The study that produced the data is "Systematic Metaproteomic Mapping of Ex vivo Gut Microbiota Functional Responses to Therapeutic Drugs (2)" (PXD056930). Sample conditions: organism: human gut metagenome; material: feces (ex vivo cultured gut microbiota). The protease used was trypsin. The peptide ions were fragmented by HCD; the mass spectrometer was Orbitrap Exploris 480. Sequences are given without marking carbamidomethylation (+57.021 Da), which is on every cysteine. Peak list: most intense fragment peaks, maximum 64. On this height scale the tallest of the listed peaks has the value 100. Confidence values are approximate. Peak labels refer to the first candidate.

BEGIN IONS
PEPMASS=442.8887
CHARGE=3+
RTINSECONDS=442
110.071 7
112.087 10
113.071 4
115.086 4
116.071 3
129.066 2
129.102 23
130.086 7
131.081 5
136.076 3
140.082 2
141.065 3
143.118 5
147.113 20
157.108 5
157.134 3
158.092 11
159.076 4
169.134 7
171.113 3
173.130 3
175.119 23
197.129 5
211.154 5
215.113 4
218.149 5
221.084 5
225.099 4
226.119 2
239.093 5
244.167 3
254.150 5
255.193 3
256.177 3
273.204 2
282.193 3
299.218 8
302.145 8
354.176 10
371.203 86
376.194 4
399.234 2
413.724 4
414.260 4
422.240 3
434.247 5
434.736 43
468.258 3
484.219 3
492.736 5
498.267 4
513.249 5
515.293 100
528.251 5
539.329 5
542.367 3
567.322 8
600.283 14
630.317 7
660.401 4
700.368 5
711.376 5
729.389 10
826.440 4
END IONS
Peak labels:
| m/z | ion |
|---|---|
| 175.119 | y1 +R |
| 376.194 | y3 +SN |
| 513.249 | y4 +H |
| 600.283 | y5 +S |
| 492.736 | y9++ |
| 528.251 | y10++ +A |
| 159.076 | b2 +GT |
| 157.108 | y1-H2O |
| 158.092 | y1-NH3 |
| 484.219 | y9-NH3++ |
| 141.065 | b2-H2O |
| 254.150 | b3-H2O |
| 131.081 | a2 |
| 244.167 | a3 |
| 110.071 | immonium H |
| 112.087 | immonium R-NH3 |
Leading candidate: GTLAGNNVSHSNR
Reliability: 99%
Mods: none
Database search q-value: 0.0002
Measured neutral mass: 1325.644 Da
Order taken from the database: G1-T2, G5-V8, S11-N12
Likely also present: RVDPVSGR, charge 2, m/z 443.25; its peaks: b2 256.177, b3 371.203, b4 468.258, y5 515.293, b5 567.322, y6 630.317, b7 711.376, y7 729.389